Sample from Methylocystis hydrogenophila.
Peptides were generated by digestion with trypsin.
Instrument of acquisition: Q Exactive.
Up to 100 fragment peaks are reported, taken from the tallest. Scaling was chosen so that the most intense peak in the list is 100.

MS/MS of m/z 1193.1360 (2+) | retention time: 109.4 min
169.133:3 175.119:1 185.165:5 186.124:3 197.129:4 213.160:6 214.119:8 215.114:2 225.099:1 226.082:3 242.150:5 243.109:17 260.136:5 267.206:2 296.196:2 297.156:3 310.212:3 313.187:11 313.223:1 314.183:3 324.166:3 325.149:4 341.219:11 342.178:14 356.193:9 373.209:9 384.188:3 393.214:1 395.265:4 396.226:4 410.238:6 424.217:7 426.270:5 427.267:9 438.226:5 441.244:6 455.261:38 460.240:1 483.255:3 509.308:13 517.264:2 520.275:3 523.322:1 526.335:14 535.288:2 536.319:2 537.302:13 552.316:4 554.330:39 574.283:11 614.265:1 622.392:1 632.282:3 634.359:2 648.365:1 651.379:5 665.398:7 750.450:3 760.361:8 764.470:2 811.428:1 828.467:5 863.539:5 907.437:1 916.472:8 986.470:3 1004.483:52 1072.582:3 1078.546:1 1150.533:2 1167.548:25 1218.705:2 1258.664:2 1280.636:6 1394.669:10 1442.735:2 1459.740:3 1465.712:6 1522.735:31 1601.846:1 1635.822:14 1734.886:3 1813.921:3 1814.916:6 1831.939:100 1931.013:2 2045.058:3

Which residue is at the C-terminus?
Lysine (K)

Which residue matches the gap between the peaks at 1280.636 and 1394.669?
It works out to 114.033, which fits asparagine (N) (residue mass 114.043).

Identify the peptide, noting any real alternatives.
- VLQNVPVIGANIYPFWGGSPEK	very strong

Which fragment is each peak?
1831.939 [y17]; 1004.483 [y9]; 554.330 [b5]; 455.261 [b4]; 1522.735 [y14]; 1167.548 [y10]; 243.109 [int(QN)]; 1635.822 [y15]; 526.335 [a5]; 342.178 [int(QNV)]; 537.302 [b5-NH3]; 341.219 [b3]; 574.283 [y6]; 1394.669 [y12]; 427.267 [a4]; 356.193 [int(LQN)]; 373.209 [y3]; 760.361 [y7]; 916.472 [y17(2+)]; 214.119 [int(NV)]; 1280.636 [y11]; 410.238 [int(NVPV)]; 1465.712 [y13]; 213.160 [b2]; 1814.916 [y17-NH3]; 242.150 [int(LQ)]; 651.379 [b6]; 185.165 [a2]; 863.539 [b8]; 197.129 [int(VP)]; 552.316 [int(PVIGAN)]; 310.212 [int(PVI)]; 986.470 [y9-H2O]; 186.124 [int(NV-CO)]; 632.282 [int(PFWGGS)]; 1734.886 [y16]; 1813.921 [y17-H2O]; 169.133 [int(VP-CO)]; 750.450 [b7]; 2045.058 [y19]; 215.114 [int(QN-CO)]; 1931.013 [y18]; 517.264 [y5]; 634.359 [b6-NH3]; 1150.533 [y10-NH3]; 536.319 [b5-H2O]; 296.196 [int(VPV)]; 460.240 [y4]; 907.437 [y8]; 1078.546 [y20-NH3(2+)]; 313.223 [a3]